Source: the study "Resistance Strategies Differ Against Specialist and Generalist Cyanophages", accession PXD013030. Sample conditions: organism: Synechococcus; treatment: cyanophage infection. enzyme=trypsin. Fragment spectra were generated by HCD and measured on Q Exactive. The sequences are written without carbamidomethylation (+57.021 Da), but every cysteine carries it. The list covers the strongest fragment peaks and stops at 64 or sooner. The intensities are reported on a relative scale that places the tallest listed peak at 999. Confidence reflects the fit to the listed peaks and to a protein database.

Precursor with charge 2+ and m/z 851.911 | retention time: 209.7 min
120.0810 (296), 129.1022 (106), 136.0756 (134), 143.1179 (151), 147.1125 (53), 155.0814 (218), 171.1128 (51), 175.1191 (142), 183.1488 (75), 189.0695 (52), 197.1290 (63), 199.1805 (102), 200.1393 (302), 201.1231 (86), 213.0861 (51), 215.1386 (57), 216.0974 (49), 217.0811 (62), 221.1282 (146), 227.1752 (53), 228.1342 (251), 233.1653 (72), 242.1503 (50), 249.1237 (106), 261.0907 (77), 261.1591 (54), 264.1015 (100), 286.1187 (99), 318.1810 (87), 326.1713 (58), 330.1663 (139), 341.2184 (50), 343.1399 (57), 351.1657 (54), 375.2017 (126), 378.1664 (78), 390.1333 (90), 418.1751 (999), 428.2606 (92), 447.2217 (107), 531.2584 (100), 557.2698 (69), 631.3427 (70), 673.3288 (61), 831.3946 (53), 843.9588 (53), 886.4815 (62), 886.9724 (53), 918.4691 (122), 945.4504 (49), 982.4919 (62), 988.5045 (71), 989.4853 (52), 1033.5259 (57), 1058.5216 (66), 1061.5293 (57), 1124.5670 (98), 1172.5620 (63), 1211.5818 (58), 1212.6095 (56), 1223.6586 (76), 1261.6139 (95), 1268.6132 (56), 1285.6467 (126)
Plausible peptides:
1. MEELTGGLNLNLPGMGG (99%)
Mods: none
Chemical formula: C71H119N19O25S2
Calculated monoisotopic mass: 1701.8066 Da
Cleavages seen: 7 of 16
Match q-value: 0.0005
Order not shown by the fragments: M1-E2, L4-L8, N9-L10, P13-G14, M15-G17
Fragment assignments: [(216.0974, "TGG internal"), (228.1342, "GGL internal"), (261.0907, "b(2)"), (264.1015, "y(3)"), (341.2184, "LNL internal"), (390.1333, "b(3)"), (418.1751, "y(5)"), (531.2584, "y(6)"), (831.3946, "b(8)"), (1058.5216, "b(10)"), (1172.5620, "b(11)"), (1268.6132, "b(12)-NH3"), (1285.6467, "b(12)")]